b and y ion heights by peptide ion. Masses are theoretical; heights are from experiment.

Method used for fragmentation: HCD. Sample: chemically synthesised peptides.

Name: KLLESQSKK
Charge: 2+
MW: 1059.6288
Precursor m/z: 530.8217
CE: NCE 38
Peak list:
> 147.113: 68 <y1>
> 242.186: 11 <b2>
> 275.208: 19 <y2>
> 362.240: 19 <y3>
> 484.313: 6 <b4>
> 577.330: 32 <y5>
> 706.373: 35 <y6>
> 786.436: 7 <b7>
> 819.457: 100 <y7>
> 932.541: 58 <y8>

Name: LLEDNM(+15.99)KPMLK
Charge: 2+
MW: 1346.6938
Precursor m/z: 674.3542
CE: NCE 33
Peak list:
> 147.113: 52 <y1>
> 227.175: 86 <b2>
> 260.197: 36 <y2>
> 356.218: 10 <b3>
> 391.237: 9 <y3>
> 439.235: 13 <y7^2>
> 471.245: 6 <b4>
> 479.239: 4 <b8^2>
> 488.290: 100 <y4>
> 496.749: 18 <y8^2>
> 561.270: 54 <y9^2>
> 616.385: 24 <y5>
> 617.812: 55 <y10^2>
> 732.323: 5 <b6>
> 763.420: 13 <y6>
> 877.463: 24 <y7>
> 992.490: 40 <y8>
> 1088.511: 8 <b9>
> 1121.533: 76 <y9>
> 1201.596: 8 <b10>
> 1234.617: 6 <y10>

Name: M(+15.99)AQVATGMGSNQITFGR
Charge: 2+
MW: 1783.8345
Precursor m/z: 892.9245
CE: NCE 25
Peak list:
> 175.119: 32 <y1>
> 219.080: 16 <b2>
> 232.140: 26 <y2>
> 347.138: 54 <b3>
> 379.209: 24 <y3>
> 446.207: 60 <b4>
> 480.257: 40 <y4>
> 517.244: 38 <b5>
> 618.292: 14 <b6>
> 835.442: 15 <y7>
> 922.474: 30 <y8>
> 979.496: 56 <y9>
> 1110.536: 24 <y10>
> 1167.557: 85 <y11>
> 1268.605: 77 <y12>
> 1305.593: 12 <b13>
> 1339.642: 100 <y13>
> 1438.711: 58 <y14>

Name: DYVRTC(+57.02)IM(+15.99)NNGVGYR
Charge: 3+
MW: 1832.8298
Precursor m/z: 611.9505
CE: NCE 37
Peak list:
> 175.119: 64 <y1>
> 279.098: 31 <b2>
> 395.204: 80 <y3>
> 494.272: 16 <y4>
> 534.267: 18 <b4>
> 551.294: 100 <y5>
> 665.337: 46 <y6>
> 778.377: 17 <y13^2>
> 779.379: 64 <y7>
> 795.345: 80 <b6>
> 908.429: 50 <b7>

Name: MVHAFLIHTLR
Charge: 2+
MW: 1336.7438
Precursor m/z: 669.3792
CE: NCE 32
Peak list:
> 175.119: 23 <y1>
> 231.116: 8 <b2>
> 368.175: 50 <b3>
> 389.251: 8 <y3>
> 439.212: 21 <b4>
> 526.310: 23 <y4>
> 554.325: 91 <y9^2>
> 586.281: 9 <b5>
> 603.859: 13 <y10^2>
> 639.394: 23 <y5>
> 699.365: 14 <b6>
> 752.478: 33 <y6>
> 899.546: 100 <y7>
> 970.583: 96 <y8>
> 1107.642: 21 <y9>

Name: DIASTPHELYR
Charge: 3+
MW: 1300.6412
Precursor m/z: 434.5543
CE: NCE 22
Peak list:
> 175.119: 5 <y1>
> 229.118: 14 <b2>
> 300.155: 2 <b3>
> 338.182: 1 <y2>
> 359.188: 4 <y5^2>
> 407.714: 30 <y6^2>
> 451.266: 1 <y3>
> 458.238: 7 <y7^2>
> 501.754: 13 <y8^2>
> 537.272: 100 <y9^2>
> 580.309: 2 <y4>
> 593.814: 1 <y10^2>
> 717.368: 2 <y5>
> 814.421: 10 <y6>
> 915.468: 1 <y7>

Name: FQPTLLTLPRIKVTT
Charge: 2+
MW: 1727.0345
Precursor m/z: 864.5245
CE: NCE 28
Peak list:
> 221.113: 2 <y2>
> 276.134: 35 <b2>
> 320.182: 1 <y3>
> 448.277: 2 <y4>
> 474.235: 2 <b4>
> 561.361: 1 <y5>
> 571.369: 1 <y10^2>
> 587.319: 5 <b5>
> 627.911: 2 <y11^2>
> 678.435: 2 <y12^2>
> 700.403: 4 <b6>
> 704.937: 1 <b12^2>
> 717.462: 1 <y6>
> 726.961: 100 <y13^2>
> 754.472: 8 <b13^2>
> 790.990: 2 <y14^2>
> 801.451: 2 <b7>
> 804.995: 4 <b14^2>
> 814.515: 22 <y7>
> 914.535: 2 <b8>
> 927.599: 9 <y8>
> 1028.646: 22 <y9>
> 1141.730: 17 <y10>
> 1254.814: 6 <y11>
> 1280.772: 1 <b11>
> 1355.862: 3 <y12>
> 1408.867: 1 <b12>
> 1452.915: 33 <y13>
> 1507.936: 1 <b13>

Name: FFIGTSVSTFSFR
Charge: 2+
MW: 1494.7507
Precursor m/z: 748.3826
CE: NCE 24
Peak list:
> 175.119: 9 <y1>
> 295.144: 93 <b2>
> 322.187: 3 <y2>
> 408.228: 11 <b3>
> 409.219: 7 <y3>
> 465.250: 4 <b4>
> 516.261: 2 <y9^2>
> 556.288: 6 <y4>
> 566.297: 5 <b5>
> 601.314: 34 <y11^2>
> 653.329: 2 <b6>
> 657.336: 12 <y5>
> 674.848: 5 <y12^2>
> 744.367: 48 <y6>
> 752.398: 3 <b7>
> 843.436: 24 <y7>
> 930.468: 41 <y8>
> 1031.516: 21 <y9>
> 1088.537: 100 <y10>
> 1201.621: 53 <y11>

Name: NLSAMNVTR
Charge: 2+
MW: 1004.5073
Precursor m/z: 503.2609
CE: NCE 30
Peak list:
> 175.119: 15 <y1>
> 228.134: 25 <b2>
> 276.167: 2 <y2>
> 315.166: 4 <b3>
> 375.235: 2 <y3>
> 489.278: 10 <y4>
> 620.318: 16 <y5>
> 691.356: 26 <y6>
> 778.388: 100 <y7>

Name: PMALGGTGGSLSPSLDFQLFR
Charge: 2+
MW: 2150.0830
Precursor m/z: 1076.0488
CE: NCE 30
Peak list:
> 175.119: 7 <y1>
> 229.101: 29 <b2>
> 300.138: 74 <b3>
> 413.222: 15 <b4>
> 435.271: 6 <y3>
> 563.330: 4 <y4>
> 710.398: 37 <y5>
> 825.425: 17 <y6>
> 829.387: 6 <b10>
> 926.484: 4 <y18^2>
> 1025.542: 4 <y8>
> 1029.503: 6 <b12>
> 1122.594: 100 <y9>
> 1209.626: 54 <y10>
> 1322.710: 23 <y11>
> 1409.742: 13 <y12>
> 1466.764: 14 <y13>
> 1523.785: 37 <y14>
> 1624.833: 14 <y15>
> 1681.854: 12 <y16>
> 1738.876: 34 <y17>

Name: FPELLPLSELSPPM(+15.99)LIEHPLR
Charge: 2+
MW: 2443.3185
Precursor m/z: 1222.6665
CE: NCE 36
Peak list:
> 175.119: 18 <y1>
> 245.128: 50 <b2>
> 374.171: 100 <b3>
> 385.256: 30 <y3>
> 487.255: 59 <b4>
> 522.315: 60 <y4>
> 600.339: 23 <b5>
> 609.837: 14 <y10^2>
> 651.357: 7 <y5>
> 697.392: 8 <b6>
> 1218.666: 21 <y10>
> 1305.698: 15 <y11>
> 1418.782: 10 <y12>
> 1844.994: 13 <y16>